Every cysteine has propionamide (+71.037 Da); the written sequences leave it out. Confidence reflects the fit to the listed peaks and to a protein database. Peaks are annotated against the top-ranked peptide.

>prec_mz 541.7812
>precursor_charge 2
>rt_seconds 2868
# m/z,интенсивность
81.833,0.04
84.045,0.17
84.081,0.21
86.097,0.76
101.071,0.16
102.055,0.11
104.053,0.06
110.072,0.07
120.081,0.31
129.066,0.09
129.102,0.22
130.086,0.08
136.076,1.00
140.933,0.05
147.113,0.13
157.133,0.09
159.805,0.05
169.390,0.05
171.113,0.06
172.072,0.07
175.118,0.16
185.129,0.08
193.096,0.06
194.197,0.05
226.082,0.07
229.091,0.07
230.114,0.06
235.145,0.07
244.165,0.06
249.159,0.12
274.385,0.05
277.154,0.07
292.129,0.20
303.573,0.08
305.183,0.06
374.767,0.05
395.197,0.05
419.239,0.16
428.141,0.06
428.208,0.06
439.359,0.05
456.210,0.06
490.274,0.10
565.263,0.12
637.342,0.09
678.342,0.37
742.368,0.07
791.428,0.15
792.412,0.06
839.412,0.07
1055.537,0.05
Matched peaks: 84.045 imm. E-H2O, 84.081 imm. K-NH3, 86.097 imm. L/I, 101.071 a2, 102.055 imm. E, 104.053 imm. M, 129.066 b2, 129.102 y1-H2O, 130.086 y1-NH3, 136.076 imm. Y, 147.113 y1, 249.159 YL-CO internal, 277.154 YL internal, 292.129 b3, 305.183 y3, 565.263 y5, 678.342 y6, 791.428 y7
Rank 1: GAYLLMESAK
Estimated probability: 99%
PTMs: none | Elemental formula: C48H79N11O15S | Calculated monoisotopic mass: 1081.5478 Da | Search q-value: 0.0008 | Source protein: Monoglyceride lipase (MGLL, A0ABI0P1Y8) | Protein positions: 282-291 | Protein's organism: Bos taurus | Observed mass: 1081.548 Da

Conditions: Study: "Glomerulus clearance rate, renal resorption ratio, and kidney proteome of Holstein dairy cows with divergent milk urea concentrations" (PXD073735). The sample is from Bos taurus. Experimental condition: strain: German Holstein; material: kidney cortex and medulla; medium: total mixed ration, 15% crude protein. For digestion, trypsin was used. Instrument of acquisition: Q Exactive HF.